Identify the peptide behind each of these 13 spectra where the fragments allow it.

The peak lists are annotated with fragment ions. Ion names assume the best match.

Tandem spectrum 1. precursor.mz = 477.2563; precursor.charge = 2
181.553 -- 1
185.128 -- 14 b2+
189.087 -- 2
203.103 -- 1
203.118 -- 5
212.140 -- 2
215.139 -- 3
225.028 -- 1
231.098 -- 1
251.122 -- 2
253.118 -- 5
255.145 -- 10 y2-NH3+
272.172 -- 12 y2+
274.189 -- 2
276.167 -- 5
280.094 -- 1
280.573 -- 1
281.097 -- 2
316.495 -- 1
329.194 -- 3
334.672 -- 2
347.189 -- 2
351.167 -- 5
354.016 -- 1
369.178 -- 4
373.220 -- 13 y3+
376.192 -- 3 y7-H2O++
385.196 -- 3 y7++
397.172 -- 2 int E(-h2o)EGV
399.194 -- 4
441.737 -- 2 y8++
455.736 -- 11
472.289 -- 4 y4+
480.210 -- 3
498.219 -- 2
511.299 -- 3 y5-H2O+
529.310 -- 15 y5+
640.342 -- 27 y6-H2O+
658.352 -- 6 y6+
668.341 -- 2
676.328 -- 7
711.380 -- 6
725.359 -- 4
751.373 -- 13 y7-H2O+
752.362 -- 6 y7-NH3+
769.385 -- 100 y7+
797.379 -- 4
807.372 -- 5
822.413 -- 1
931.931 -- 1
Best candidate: ALE(-h2o)EGVTPR, favoured, 65%; else ALEE(-h2o)GVTPR, outside chance, 25%
The doubt is over which residue is modified.

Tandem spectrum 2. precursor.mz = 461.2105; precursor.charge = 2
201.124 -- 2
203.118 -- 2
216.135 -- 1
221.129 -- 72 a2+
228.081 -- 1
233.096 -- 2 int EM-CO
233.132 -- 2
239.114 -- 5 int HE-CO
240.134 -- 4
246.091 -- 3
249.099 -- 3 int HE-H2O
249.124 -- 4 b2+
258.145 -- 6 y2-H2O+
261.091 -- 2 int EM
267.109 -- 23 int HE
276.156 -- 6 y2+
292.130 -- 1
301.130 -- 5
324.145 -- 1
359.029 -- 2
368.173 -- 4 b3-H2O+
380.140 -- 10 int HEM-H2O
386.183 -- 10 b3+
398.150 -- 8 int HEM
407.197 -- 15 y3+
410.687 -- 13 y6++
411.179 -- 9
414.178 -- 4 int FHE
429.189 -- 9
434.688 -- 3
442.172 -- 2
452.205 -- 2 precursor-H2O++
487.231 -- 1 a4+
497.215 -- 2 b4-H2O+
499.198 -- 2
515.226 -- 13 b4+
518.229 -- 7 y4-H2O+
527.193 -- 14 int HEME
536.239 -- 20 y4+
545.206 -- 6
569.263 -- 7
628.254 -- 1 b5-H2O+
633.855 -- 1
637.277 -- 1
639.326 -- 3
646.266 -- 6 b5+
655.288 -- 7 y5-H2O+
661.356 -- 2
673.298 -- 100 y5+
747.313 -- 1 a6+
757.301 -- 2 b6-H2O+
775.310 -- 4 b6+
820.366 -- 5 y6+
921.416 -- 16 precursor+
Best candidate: TFHEMEK, secure, 99%
Mods: none
Monoisotopic mass: 920.4062 Da
Matched intensity: 85%
Residues the ladder does not order: none

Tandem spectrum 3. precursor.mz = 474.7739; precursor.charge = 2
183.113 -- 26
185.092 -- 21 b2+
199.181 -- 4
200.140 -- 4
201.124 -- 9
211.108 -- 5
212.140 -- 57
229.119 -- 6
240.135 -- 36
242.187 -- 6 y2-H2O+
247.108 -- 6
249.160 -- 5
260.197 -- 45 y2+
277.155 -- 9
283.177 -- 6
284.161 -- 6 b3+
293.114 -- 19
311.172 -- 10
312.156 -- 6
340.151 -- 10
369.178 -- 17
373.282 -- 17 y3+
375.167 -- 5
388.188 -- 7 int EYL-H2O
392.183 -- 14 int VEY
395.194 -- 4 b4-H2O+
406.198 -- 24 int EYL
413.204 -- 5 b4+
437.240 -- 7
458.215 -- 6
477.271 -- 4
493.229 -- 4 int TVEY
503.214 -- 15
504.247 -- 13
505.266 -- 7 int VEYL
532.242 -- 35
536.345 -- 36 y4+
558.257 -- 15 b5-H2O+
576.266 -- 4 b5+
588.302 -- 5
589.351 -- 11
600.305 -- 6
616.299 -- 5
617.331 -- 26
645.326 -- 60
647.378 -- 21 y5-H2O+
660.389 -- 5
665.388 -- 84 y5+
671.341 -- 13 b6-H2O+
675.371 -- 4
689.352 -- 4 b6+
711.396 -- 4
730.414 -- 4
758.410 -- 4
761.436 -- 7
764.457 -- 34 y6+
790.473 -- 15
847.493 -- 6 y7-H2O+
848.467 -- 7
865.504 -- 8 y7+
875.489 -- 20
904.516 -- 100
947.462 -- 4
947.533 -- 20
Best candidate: T(-h2o)TVEYLIK, favoured, 75%; else TT(-h2o)VEYLIK, outside chance, 15%
The doubt is over which residue is modified.

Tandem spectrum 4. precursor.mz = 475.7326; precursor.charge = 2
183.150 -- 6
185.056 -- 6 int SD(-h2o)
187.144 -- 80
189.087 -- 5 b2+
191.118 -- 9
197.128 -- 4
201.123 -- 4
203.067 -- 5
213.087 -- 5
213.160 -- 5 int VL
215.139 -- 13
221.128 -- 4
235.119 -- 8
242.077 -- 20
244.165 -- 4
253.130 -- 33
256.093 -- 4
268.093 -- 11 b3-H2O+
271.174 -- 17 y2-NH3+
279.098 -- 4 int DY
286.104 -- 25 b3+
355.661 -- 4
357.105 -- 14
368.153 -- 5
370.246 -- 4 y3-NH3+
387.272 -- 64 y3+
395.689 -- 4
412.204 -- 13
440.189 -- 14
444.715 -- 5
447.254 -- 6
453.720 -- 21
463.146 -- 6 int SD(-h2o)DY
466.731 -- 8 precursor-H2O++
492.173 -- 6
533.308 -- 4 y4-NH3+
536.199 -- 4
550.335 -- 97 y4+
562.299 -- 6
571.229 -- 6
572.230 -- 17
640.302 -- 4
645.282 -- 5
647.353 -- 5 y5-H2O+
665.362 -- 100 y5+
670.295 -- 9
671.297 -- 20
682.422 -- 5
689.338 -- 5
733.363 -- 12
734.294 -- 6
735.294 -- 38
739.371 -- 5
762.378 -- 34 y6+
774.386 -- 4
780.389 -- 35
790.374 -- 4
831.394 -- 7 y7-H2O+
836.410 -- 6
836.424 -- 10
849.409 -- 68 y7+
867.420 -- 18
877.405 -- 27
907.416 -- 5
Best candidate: TSD(-h2o)DYVLR, uncertain, 45%; else TS(-h2o)DDYVLR, outside chance, 35%; else T(-h2o)SDDYVLR, outside chance, 10%
The doubt is over which residue is modified.

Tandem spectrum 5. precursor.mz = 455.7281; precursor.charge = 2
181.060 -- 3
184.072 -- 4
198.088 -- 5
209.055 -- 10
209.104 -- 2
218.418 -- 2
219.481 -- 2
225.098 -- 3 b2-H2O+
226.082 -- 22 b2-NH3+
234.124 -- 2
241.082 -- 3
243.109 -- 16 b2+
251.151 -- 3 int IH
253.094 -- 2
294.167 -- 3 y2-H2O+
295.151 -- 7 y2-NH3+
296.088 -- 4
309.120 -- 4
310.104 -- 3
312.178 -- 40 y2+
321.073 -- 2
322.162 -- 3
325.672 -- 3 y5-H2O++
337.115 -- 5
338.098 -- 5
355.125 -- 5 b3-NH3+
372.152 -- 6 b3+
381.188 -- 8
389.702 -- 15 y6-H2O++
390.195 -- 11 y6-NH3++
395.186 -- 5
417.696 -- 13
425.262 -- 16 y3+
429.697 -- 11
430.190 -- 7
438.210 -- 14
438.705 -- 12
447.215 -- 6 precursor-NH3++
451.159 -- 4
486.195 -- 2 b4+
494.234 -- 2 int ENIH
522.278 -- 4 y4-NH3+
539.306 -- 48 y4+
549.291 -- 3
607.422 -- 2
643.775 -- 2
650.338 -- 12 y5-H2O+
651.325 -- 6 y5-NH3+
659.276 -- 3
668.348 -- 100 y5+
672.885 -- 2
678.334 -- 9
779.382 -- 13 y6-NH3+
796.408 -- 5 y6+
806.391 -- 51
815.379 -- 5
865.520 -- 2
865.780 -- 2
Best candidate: NQENIHR, secure, 99%
Mods: none
Monoisotopic mass: 909.4417 Da
Matched intensity: 62%
Residues the ladder does not order: H6-R7

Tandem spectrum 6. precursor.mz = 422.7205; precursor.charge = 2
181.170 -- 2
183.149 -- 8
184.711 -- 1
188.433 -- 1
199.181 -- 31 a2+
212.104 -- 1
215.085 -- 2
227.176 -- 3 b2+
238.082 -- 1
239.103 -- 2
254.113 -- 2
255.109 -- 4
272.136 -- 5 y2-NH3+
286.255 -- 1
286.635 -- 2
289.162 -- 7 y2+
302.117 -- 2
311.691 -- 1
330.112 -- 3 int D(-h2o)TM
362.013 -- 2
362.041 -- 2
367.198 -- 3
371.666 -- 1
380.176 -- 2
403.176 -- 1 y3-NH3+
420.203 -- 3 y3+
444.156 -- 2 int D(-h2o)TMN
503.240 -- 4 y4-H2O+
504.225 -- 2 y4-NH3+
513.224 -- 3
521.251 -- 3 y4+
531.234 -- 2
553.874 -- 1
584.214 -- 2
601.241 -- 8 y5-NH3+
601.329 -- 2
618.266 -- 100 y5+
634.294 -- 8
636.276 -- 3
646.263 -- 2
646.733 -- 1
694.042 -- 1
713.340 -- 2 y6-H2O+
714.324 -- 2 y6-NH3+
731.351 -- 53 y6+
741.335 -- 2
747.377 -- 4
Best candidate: LLD(-h2o)TMNR, probable, 85%
Mods: dehydration on D3
Monoisotopic mass: 843.4273 Da
Matched intensity: 77%
Residues the ladder does not order: N6-R7

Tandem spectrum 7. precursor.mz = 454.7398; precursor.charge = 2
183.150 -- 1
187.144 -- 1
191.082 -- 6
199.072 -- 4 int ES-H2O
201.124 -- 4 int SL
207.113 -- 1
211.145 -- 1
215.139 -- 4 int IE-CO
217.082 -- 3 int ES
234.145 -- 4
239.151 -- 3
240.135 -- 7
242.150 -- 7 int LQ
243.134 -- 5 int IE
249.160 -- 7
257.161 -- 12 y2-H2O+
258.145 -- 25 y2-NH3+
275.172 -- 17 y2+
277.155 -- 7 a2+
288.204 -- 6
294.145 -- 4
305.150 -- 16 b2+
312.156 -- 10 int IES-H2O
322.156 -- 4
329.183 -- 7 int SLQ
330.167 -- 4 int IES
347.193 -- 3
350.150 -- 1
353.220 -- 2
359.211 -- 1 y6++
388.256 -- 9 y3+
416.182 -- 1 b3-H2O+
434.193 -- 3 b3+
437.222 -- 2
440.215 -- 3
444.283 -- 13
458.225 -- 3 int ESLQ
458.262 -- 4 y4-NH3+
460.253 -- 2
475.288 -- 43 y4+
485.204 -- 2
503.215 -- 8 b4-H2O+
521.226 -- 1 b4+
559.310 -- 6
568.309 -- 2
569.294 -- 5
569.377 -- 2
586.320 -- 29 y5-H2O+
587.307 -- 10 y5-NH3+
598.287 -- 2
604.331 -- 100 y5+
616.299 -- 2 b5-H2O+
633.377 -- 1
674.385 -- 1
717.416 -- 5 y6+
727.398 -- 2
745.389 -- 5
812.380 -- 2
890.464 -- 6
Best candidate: (fo)-YIESLQK, probable, 85%
Mods: formylation on the N-terminus
Monoisotopic mass: 907.4651 Da
Matched intensity: 76%
Residues the ladder does not order: Q6-K7

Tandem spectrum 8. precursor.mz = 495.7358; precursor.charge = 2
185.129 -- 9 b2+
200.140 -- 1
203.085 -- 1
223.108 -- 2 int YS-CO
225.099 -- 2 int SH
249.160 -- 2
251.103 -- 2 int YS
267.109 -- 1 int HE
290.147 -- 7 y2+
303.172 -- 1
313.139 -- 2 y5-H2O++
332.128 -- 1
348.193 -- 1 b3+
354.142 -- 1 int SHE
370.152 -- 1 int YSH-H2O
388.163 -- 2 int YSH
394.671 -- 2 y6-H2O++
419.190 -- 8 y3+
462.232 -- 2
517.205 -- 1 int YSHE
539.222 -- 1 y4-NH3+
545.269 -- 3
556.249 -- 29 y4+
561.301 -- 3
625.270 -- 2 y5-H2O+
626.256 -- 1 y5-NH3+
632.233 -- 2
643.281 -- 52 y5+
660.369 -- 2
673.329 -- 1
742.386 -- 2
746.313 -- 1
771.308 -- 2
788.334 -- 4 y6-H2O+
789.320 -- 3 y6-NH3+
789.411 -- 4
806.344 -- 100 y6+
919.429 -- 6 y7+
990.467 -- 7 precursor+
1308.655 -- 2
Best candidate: AIYSHEDR, secure, 99%
Mods: none
Monoisotopic mass: 989.4567 Da
Matched intensity: 89%
Residues the ladder does not order: D7-R8

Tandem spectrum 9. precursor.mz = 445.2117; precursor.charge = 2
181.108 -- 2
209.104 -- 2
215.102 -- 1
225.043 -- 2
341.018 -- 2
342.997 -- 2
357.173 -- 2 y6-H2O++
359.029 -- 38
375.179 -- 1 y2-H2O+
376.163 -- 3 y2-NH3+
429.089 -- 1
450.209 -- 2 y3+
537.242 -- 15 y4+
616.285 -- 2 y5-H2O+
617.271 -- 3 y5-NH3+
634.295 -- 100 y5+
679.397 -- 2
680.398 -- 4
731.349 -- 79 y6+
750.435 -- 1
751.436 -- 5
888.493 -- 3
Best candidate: SAPPSGW(diox)R, probable, 90%
Mods: dioxidation on W7
Monoisotopic mass: 888.4090 Da
Matched intensity: 76%
Residues the ladder does not order: S1-A2, G6-R8

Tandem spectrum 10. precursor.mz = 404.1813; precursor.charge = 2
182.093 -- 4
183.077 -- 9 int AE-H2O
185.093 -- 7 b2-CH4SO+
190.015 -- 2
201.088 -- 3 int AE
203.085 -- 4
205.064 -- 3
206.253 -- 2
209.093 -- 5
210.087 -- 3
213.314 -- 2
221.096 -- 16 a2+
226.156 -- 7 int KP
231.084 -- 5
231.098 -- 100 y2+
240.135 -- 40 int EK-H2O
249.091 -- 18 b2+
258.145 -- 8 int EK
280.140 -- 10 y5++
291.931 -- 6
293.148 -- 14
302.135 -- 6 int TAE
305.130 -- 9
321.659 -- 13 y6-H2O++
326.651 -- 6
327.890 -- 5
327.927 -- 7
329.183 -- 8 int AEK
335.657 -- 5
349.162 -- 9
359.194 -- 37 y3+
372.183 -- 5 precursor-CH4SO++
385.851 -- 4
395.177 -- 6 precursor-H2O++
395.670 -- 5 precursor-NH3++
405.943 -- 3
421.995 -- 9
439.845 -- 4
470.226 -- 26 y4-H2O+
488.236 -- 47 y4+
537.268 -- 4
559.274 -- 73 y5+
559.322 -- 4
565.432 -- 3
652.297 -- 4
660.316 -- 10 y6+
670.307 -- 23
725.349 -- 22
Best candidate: M(ox)TAEKPD, secure, 99%
Mods: oxidation on M1
Monoisotopic mass: 806.3480 Da
Matched intensity: 72%
Residues the ladder does not order: P6-D7

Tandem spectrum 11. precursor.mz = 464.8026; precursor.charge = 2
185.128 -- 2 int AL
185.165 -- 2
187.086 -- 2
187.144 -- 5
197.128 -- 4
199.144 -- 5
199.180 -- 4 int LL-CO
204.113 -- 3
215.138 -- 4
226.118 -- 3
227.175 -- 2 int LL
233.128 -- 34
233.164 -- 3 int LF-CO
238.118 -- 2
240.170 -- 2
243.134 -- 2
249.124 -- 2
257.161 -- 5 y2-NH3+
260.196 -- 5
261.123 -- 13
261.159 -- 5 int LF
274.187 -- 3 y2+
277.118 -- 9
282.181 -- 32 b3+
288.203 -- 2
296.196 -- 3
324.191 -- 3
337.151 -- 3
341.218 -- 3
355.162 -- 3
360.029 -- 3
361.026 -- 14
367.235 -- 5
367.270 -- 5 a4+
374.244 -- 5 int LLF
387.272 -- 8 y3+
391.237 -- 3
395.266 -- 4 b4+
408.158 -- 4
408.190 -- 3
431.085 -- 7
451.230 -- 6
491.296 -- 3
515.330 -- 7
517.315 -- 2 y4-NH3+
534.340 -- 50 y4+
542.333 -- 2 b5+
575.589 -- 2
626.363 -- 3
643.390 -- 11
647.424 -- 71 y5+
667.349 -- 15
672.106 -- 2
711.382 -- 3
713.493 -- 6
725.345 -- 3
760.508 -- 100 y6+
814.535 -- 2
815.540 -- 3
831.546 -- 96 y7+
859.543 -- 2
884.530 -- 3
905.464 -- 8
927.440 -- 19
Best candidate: PALLFIVR, secure, 99%
Mods: none
Monoisotopic mass: 927.5906 Da
Matched intensity: 62%
Residues the ladder does not order: V7-R8

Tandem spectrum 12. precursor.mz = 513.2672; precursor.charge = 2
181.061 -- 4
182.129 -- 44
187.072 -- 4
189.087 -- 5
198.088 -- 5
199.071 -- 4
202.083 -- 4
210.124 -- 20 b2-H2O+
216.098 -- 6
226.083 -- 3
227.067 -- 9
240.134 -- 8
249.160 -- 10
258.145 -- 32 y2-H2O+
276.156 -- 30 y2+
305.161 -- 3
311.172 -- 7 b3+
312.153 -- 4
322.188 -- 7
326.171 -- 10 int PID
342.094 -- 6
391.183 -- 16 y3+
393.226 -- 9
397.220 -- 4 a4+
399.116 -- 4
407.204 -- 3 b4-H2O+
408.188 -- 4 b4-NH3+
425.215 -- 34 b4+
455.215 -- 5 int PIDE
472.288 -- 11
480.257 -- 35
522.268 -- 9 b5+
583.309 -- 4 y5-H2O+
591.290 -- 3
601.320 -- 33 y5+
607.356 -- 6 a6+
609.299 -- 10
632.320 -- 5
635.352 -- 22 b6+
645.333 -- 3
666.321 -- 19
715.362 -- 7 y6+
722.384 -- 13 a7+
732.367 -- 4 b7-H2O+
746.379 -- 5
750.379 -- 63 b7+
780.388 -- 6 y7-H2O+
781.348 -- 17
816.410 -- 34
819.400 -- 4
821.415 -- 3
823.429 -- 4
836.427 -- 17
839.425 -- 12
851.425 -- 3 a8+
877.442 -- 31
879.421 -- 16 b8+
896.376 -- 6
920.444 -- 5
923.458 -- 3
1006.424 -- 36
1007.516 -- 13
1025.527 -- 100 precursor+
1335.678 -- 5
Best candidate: QVT(-h2o)NPIDEK, favoured, 70%

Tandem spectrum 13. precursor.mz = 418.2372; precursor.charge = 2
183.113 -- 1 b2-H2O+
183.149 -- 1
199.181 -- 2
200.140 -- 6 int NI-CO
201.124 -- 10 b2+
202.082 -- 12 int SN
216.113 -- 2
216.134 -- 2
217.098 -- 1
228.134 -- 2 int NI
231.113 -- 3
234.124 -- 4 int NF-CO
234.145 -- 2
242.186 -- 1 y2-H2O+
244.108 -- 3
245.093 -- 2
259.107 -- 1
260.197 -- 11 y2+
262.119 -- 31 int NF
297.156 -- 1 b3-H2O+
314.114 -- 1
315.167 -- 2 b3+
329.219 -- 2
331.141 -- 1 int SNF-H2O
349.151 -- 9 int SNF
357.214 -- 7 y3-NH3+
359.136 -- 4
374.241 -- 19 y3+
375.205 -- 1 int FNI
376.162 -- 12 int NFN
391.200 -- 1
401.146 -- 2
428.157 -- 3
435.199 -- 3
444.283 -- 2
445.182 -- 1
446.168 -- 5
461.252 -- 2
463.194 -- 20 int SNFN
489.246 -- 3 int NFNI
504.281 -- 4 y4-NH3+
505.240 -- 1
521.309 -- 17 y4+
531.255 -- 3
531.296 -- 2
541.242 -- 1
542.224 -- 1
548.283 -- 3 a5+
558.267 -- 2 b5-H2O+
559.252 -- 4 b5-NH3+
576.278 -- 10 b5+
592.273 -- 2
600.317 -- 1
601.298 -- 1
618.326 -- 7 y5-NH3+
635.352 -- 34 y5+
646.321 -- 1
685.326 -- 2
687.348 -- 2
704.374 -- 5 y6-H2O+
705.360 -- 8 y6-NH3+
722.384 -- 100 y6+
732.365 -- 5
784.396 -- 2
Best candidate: LSNFNIK, secure, 99%
Mods: none
Monoisotopic mass: 834.4600 Da
Matched intensity: 84%
Residues the ladder does not order: I6-K7

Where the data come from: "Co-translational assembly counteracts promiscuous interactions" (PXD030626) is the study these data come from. The sample was prepared from Saccharomyces cerevisiae. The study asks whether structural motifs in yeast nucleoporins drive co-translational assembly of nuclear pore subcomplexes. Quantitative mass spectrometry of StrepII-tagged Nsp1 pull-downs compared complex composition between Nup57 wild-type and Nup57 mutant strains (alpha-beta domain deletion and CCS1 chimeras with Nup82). The digesting enzyme was trypsin. Note that the instrument was Orbitrap Fusion Lumos. Multiply charged fragments may be listed at their singly charged m/z, since the data were charge-deconvoluted.